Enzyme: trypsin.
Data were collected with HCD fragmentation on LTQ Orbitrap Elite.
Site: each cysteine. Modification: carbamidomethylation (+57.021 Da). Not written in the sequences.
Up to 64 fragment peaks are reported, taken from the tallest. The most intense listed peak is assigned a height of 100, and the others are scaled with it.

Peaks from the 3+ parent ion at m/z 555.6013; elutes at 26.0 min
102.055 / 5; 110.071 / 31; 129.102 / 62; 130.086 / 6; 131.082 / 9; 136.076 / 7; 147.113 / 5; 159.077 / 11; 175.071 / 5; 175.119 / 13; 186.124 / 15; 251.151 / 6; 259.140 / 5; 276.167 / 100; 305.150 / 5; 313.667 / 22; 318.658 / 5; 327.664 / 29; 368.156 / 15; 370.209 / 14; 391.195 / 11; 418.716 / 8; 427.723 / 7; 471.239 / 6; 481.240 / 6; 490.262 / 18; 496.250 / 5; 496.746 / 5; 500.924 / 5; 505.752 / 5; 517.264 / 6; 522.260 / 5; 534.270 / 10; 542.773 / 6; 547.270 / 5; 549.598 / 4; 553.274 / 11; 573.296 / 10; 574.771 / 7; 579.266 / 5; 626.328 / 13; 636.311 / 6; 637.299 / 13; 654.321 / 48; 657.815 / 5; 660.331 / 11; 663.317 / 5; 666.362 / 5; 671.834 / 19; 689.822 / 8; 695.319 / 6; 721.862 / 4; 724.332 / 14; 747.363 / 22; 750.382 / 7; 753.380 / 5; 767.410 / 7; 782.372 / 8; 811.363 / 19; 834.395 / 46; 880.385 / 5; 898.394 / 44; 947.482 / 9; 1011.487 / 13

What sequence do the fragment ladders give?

The 3+ precursor at m/z 555.6013 corresponds to a neutral mass of 1663.782 Da.

Reading from the C-terminal end, the y series starts at water plus a proton (19.018):
y1 175.119: +156.101 = R
y2 276.167: +101.048 = T
y3 391.195: +115.028 = D
y4 490.262: +99.067 = V
y5 637.299: +147.037 = M(+15.99)
y6 724.332: +87.033 = S
y7 811.363: +87.031 = S
y8 898.394: +87.031 = S
y9 1011.487: +113.093 = L/I
The last y ion falls 653.30 short of MH+, which corresponds to a gap, left open

b ladder as read from the N-terminus, with a proton (1.007) as the base:
b2 159.077: +158.070 = perhaps A + S, or G + T (order unknown)
b 517.264: +358.187 = a gap, left open
b 654.321: +137.057 = H
b 767.410: +113.089 = L/I

Reading, N- to C-terminus: <158.070><358.187>HLSSSM(ox)VDTR (unresolved stretches are given as masses). Leu and Ile weigh the same, so both are written L.

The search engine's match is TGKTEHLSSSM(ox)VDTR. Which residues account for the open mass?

158.070: TG, 158.069 by calculation
358.187: KTE, 358.185 by calculation
Peptide mass: 1663.784 Da (calculated).

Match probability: 99%
Explained peaks: 102.055 -> immonium E | 110.071 -> immonium H | 131.082 -> a2 | 159.077 -> b2 | 175.071 -> int SS | 175.119 -> y1 | 186.124 -> int GK | 251.151 -> int HL | 259.140 -> y2-NH3 | 276.167 -> y2 | 318.658 -> b6-H2O^2 | 327.664 -> b6^2 | 368.156 -> int TEH | 370.209 -> b4-H2O | 391.195 -> y3 | 418.716 -> b8-H2O^2 | 427.723 -> b8^2 | 471.239 -> b9^2 | 481.240 -> int TEHL | 490.262 -> y4 | 496.250 -> int KTEH | 505.752 -> b10-H2O^2 | 517.264 -> b5 | 534.270 -> p-CH4SO^3 | 542.773 -> y10-CH4SO^2 | 549.598 -> p-H2O^3 | 573.296 -> y5-CH4SO | 574.771 -> y10^2 | 579.266 -> b11-H2O^2 | 626.328 -> a6 | 636.311 -> b6-H2O | 637.299 -> y5 | 654.321 -> b6 | 657.815 -> y12-CH4SO^2 | 660.331 -> y6-CH4SO | 689.822 -> y12^2 | 695.319 -> b13^2 | 724.332 -> y6 | 747.363 -> y7-CH4SO | 750.382 -> b7-NH3 | 767.410 -> b7 | 782.372 -> y14^2 | 811.363 -> y7 | 834.395 -> y8-CH4SO | 880.385 -> y8-H2O | 898.394 -> y8 | 947.482 -> y9-CH4SO | 1011.487 -> y9